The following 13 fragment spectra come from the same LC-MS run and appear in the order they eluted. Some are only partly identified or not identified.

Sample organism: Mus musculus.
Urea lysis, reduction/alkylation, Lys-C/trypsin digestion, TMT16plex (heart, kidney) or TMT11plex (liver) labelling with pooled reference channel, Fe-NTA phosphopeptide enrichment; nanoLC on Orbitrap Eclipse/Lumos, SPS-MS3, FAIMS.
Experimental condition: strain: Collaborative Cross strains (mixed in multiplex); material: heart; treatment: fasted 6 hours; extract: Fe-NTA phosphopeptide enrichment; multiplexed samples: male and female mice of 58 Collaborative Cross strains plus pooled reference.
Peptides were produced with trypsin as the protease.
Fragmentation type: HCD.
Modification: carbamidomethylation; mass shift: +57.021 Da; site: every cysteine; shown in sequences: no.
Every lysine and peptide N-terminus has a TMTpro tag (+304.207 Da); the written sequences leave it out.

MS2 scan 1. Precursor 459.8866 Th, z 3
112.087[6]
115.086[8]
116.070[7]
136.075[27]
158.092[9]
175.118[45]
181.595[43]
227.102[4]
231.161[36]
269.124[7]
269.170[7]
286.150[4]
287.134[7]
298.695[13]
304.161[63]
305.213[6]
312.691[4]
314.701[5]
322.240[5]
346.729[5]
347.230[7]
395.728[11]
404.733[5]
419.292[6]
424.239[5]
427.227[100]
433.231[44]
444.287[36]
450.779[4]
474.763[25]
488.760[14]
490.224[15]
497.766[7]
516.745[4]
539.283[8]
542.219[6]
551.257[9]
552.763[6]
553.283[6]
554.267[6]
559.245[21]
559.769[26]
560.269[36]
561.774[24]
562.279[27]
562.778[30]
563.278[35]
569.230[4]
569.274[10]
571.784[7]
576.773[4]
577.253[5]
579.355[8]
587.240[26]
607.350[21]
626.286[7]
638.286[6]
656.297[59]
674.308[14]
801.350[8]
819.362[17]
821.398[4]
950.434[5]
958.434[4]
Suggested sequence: RYPS(+79.97)GEER
Reliability: highly likely
Elemental formula: C49[13C]7H90N15[15N]2O21P
Bonds covered: 5 of 7
From protein: NADH dehydrogenase [ubiquinone] iron-sulfur protein 8, mitochondrial (Ndufs8, Q8K3J1)
Fragment matches: 427.227 precursor-H3PO4 3+ | 304.161 y2 | 656.297 y6-H3PO4 | 175.118 y1 | 231.161 b1 2+ | 136.075 immonium Y | 607.350 b2-NH3 | 559.245 y5-H3PO4 | 819.362 y7-H3PO4 | 490.224 y4 | 488.760 b6-H3PO4 2+ | 395.728 b4-H3PO4 2+ | 158.092 y1-NH3 | 287.134 y2-NH3 | 305.213 cleaved tag | 553.283 b7-H3PO4 2+ | 112.087 immonium R-NH3 | 424.239 b5-H3PO4 2+ | 286.150 y2-H2O | 312.691 b2 2+

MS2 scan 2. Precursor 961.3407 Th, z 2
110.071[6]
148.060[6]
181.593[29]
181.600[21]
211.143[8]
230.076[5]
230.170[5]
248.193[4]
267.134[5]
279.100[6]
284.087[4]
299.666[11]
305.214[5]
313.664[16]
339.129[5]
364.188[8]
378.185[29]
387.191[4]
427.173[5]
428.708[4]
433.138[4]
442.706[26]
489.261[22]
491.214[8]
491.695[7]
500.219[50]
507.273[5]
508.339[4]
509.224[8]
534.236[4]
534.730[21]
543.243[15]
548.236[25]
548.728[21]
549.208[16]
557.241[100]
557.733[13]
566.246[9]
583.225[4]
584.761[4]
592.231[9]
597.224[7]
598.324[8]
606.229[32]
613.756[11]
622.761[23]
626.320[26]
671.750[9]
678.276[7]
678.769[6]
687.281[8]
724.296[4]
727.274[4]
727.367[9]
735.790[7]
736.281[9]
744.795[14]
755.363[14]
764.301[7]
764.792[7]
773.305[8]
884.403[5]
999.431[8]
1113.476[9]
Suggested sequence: S(+79.97)DHEEDNMEDGME
Reliability: almost certain
Elemental formula: C65[13C]7H110N17[15N]2O36PS2
Bonds covered: 6 of 12
From protein: Zinc finger E-box-binding homeobox 2 (Zeb2, Q9R0G7)
Fragment matches: 557.241 b7-H3PO4 2+ | 500.219 b6-H3PO4 2+ | 606.229 b7 2+ | 626.320 b3-H3PO4 | 622.761 b8-H3PO4 2+ | 489.261 b2-H3PO4 | 549.208 b6 2+ | 744.795 b10-H3PO4 2+ | 755.363 b4-H3PO4 | 1113.476 b7-H3PO4 | 671.750 b8 2+ | 773.305 b11-H3PO4 2+ | 999.431 b6-H3PO4 | 687.281 b9-H3PO4 2+ | 597.224 b7-H2O 2+ | 279.100 y2 | 148.060 y1 | 110.071 immonium H | 884.403 b5-H3PO4 | 305.214 cleaved tag | 230.076 internal DN | 724.296 b3 | 433.138 y4-H2O

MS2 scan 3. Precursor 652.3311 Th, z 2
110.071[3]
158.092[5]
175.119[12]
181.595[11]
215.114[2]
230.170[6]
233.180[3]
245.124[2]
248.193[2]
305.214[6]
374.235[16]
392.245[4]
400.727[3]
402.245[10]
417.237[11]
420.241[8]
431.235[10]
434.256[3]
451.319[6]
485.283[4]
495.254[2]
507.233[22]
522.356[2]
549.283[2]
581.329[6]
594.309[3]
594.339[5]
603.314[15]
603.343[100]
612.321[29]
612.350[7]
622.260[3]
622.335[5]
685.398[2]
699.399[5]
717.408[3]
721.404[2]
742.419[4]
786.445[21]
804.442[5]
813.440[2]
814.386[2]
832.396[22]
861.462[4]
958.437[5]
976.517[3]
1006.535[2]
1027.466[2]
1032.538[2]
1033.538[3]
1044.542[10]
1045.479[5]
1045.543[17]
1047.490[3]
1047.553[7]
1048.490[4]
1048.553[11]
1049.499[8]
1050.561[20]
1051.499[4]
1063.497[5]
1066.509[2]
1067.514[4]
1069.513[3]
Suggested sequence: DTTVT(+79.97)GLGR
Reliability: almost certain
Elemental formula: C45[13C]7H92N13[15N]2O21P
Bonds covered: 5 of 8
From protein: Trifunctional enzyme subunit alpha, mitochondrial (Hadha, Q8BMS1)
Fragment matches: 603.343 precursor-H3PO4 2+ | 786.445 y8-H3PO4 | 175.119 y1 | 402.245 y4 | 420.241 b1 | 305.214 cleaved tag | 594.339 a3 | 158.092 y1-NH3 | 622.335 b3 | 804.442 b5-H3PO4 | 485.283 y5-H3PO4 | 392.245 a1 | 861.462 b6-H3PO4 | 721.404 b4 | 685.398 y7-H3PO4 | 215.114 y2-NH3

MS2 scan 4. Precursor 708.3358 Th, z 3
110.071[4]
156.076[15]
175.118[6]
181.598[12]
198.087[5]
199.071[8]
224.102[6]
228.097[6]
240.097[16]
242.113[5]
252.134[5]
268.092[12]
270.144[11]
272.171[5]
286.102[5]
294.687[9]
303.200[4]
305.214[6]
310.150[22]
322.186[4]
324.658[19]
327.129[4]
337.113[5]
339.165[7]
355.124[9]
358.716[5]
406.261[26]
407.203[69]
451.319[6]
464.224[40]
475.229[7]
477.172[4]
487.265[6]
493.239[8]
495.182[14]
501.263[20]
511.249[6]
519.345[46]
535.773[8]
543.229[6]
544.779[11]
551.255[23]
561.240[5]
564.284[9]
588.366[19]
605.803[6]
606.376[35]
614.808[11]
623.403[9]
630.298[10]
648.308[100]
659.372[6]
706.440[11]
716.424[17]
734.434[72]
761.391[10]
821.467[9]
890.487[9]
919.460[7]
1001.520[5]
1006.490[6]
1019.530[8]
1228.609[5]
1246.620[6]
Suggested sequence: unidentified

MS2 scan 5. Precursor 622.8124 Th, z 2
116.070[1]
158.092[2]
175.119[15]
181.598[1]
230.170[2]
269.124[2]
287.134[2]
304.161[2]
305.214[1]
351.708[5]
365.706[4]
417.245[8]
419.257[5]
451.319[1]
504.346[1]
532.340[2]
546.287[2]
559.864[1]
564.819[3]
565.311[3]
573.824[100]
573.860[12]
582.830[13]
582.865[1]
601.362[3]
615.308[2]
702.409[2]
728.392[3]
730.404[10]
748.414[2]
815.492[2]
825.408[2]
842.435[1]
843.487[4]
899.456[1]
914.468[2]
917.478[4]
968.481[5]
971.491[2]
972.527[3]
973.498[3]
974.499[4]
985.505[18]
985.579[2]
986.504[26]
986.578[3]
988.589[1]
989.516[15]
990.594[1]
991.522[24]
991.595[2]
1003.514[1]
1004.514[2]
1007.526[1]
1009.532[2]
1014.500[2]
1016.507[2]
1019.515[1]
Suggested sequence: NLS(+79.97)ELER
Reliability: almost certain
Elemental formula: C43[13C]7H87N12[15N]2O20P
Bonds covered: 6 of 6
Fragment matches: 573.824 precursor-H3PO4 2+ | 175.119 y1 | 730.404 b4-H3PO4 | 417.245 y3 | 419.257 b1 | 843.487 b5-H3PO4 | 728.392 y6-H3PO4 | 972.527 b6-H3PO4 | 601.362 b3-H3PO4 | 546.287 y4 | 532.340 b2 | 615.308 y5-H3PO4 | 158.092 y1-NH3 | 287.134 y2-NH3 | 304.161 y2 | 305.214 cleaved tag | 504.346 a2

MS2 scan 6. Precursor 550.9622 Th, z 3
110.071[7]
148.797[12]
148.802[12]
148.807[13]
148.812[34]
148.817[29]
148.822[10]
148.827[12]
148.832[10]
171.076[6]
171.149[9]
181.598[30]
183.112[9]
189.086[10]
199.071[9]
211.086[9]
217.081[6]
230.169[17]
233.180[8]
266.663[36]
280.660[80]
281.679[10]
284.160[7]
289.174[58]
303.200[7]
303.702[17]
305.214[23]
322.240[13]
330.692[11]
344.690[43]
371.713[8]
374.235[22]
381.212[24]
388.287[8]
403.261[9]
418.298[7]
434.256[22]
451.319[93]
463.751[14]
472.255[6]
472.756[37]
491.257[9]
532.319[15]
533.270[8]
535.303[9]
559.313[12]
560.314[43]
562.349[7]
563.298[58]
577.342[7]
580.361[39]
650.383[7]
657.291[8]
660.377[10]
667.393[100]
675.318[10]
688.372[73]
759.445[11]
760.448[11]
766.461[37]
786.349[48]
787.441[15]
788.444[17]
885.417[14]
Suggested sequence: S(+79.97)WQVVSEK
Reliability: almost certain
Elemental formula: C59[13C]14H118N13[15N]4O23P
Bonds covered: 5 of 7
From protein: Titin (Ttn, A2ASS6)
Fragment matches: 667.393 y3 | 451.319 y1 | 688.372 b3-H3PO4 | 786.349 b3 | 560.314 b2-H3PO4 | 580.361 y2 | 766.461 y4 | 305.214 cleaved tag | 787.441 b4-H3PO4 | 885.417 b4 | 281.679 y2-H2O 2+ | 562.349 y2-H2O

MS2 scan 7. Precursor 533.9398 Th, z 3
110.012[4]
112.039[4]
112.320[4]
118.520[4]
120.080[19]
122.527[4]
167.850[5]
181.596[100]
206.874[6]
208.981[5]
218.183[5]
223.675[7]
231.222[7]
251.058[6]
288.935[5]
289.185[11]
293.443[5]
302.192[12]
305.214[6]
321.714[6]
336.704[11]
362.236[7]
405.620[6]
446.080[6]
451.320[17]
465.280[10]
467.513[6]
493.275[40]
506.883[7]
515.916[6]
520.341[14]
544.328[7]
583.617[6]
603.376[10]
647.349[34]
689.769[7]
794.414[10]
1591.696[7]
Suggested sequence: GMPGFSTS(+79.97)K
Reliability: more likely than not
Fragment matches: 493.275 b2 | 647.349 b4 | 120.080 immonium F | 451.320 y1 | 520.341 y2-H3PO4 | 794.414 b5 | 465.280 a2 | 362.236 b1 | 305.214 cleaved tag

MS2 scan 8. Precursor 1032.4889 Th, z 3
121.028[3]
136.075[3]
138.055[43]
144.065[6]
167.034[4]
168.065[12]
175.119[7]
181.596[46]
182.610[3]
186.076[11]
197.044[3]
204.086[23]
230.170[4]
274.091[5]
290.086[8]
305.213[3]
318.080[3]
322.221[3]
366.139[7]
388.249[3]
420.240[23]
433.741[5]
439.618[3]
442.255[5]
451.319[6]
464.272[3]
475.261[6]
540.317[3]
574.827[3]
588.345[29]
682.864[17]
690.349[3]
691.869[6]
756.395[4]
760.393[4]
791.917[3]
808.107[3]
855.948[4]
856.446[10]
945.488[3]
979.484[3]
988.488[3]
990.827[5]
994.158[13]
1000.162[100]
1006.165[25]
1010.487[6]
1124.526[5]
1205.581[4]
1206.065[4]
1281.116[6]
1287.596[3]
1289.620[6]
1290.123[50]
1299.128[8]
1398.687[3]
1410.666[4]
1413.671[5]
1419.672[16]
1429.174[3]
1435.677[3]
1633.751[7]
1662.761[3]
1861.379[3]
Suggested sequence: unidentified

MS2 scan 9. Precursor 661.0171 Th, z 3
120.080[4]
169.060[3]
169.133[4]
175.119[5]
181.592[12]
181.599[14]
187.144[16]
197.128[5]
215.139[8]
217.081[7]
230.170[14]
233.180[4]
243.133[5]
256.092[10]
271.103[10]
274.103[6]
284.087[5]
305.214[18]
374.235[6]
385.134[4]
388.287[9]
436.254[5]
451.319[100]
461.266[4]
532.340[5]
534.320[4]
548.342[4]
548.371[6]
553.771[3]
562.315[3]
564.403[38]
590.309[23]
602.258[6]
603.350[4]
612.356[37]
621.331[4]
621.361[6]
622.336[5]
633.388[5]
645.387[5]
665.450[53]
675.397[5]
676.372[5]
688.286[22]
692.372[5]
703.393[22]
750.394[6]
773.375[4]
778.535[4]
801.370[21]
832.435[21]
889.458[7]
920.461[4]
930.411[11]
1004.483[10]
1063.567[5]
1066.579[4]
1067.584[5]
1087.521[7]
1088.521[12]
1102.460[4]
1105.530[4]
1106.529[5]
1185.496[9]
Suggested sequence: unknown

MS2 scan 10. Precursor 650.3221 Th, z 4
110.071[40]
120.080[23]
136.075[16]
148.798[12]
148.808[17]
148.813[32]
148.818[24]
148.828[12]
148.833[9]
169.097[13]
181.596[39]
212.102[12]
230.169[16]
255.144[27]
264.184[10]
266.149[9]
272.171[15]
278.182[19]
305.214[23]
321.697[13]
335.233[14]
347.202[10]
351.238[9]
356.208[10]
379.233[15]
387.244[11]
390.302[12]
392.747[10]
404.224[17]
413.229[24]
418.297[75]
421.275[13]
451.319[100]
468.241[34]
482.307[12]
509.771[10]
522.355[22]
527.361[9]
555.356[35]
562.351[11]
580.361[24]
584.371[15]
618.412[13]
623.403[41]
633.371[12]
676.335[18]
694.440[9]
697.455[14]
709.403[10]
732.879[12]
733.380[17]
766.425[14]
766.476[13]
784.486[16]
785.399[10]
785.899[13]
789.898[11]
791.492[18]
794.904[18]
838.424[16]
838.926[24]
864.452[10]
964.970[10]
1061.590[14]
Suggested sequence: unknown

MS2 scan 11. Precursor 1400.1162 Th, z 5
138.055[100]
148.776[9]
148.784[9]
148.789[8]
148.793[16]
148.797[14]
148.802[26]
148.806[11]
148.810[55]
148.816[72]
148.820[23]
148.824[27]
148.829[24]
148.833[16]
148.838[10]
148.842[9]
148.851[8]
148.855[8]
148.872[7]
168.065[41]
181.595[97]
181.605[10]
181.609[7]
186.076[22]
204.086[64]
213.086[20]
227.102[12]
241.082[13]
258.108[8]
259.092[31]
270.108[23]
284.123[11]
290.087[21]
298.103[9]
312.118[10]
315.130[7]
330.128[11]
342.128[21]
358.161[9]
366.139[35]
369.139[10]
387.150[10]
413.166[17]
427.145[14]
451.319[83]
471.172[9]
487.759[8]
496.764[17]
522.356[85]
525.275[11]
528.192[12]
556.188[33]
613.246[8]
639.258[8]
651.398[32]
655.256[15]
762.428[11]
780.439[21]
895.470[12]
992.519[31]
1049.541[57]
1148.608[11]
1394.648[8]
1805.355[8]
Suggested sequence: no confident match

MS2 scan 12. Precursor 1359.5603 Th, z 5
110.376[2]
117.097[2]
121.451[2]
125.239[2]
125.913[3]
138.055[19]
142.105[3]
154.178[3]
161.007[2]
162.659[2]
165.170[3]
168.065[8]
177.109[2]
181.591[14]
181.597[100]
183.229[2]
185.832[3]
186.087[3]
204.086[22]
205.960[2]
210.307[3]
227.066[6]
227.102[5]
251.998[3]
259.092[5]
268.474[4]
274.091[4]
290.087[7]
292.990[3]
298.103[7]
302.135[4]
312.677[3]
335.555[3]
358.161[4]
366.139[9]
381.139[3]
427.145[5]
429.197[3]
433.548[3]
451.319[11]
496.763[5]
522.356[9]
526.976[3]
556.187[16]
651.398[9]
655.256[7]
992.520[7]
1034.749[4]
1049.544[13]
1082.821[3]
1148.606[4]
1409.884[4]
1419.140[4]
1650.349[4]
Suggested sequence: unassigned

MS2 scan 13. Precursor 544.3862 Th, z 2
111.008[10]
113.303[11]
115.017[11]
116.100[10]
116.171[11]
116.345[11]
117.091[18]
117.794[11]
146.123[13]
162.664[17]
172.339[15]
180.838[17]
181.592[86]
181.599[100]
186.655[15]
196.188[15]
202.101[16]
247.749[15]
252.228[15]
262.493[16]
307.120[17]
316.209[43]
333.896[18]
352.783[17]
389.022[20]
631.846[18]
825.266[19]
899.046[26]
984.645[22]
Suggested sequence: unassigned